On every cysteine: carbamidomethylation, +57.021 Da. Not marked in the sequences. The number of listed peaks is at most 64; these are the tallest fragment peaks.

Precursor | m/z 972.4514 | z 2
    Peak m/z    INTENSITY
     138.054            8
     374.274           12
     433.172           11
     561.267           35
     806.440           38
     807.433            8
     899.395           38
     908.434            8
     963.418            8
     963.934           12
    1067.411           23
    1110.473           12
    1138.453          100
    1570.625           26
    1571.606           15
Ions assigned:
374.274: y3
806.440: y7
1067.411: b9
1138.453: b10
1570.625: b14
899.395: b16++
963.934: p-NH3++
433.172: internal PGYD
561.267: internal PGYDK
Peptide candidates:
#1 GSCERDAQYAPGYDKVK	highly likely, 90%
PTMs: only the fixed ones | Bonds covered: 4 of 16 | Source protein: Complement factor B (CFB, P00751) | Location: 654-670 | Protein's organism: Homo sapiens

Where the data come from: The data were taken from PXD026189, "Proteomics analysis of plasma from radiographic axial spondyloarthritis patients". Biological source: Homo sapiens. The sample: material: depleted plasma; time: baseline; treatment: none (pre-treatment); clinical group: axial spondyloarthritis, responder. The digesting enzyme was trypsin. Measurements were performed with Q Exactive HF as the instrument.